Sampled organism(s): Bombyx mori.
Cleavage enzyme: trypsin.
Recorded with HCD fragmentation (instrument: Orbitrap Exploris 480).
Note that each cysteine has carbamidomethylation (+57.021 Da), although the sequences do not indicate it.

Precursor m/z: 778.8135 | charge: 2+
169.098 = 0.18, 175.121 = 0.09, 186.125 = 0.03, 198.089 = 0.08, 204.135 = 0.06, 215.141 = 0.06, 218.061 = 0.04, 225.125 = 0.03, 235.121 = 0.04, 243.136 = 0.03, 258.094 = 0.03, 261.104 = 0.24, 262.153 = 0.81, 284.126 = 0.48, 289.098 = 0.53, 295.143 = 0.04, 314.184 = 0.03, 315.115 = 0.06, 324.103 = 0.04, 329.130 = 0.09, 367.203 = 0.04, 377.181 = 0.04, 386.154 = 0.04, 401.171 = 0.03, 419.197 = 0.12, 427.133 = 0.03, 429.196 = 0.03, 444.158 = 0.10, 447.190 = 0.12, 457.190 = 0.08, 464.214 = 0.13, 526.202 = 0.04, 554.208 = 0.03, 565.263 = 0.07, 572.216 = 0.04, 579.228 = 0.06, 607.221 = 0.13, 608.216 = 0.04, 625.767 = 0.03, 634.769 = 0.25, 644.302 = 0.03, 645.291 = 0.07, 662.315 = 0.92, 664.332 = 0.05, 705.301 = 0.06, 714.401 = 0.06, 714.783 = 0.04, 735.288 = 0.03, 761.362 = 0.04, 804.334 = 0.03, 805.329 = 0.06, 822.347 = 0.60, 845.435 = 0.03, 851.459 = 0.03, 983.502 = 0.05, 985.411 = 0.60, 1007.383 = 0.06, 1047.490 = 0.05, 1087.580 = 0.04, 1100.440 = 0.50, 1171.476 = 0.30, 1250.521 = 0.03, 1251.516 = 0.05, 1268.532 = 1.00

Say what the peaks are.
175.121 -> y1 +R; 262.153 -> y2 +S; 377.181 -> y3 +D; 464.214 -> y4 +S; 565.263 -> y5 +T; 662.315 -> y6 +P; 822.347 -> y7 +C; 985.411 -> y8 +Y; 1100.440 -> y9 +D; 1171.476 -> y10 +A; 1268.532 -> y11 +P; 634.769 -> y11^2+; 714.783 -> y12^2+ +C; 289.098 -> b3 +AGC; 386.154 -> b4 +P; 457.190 -> b5 +A; 572.216 -> b6 +D; 735.288 -> b7 +Y; 447.190 -> y4-17; 644.302 -> y6-18; 645.291 -> y6-17; 804.334 -> y7-18; 1250.521 -> y11-18; 625.767 -> y11-18^2+; 554.208 -> b6-18; 261.104 -> a3; 429.196 -> a5; 169.098 -> internal PA; 218.061 -> internal GC; 258.094 -> internal CP; 284.126 -> internal PAD; 315.115 -> internal GCP; 324.103 -> internal YC; 329.130 -> internal CPA; 401.171 -> internal PTSD; 444.158 -> internal CPAD; 607.221 -> internal PADYC

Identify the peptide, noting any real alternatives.
#1 AGCPADYCPTSDSR (very high)

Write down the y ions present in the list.
y1, y2, y3, y4, y5, y6, y7, y8, y9, y10, y11 and y12.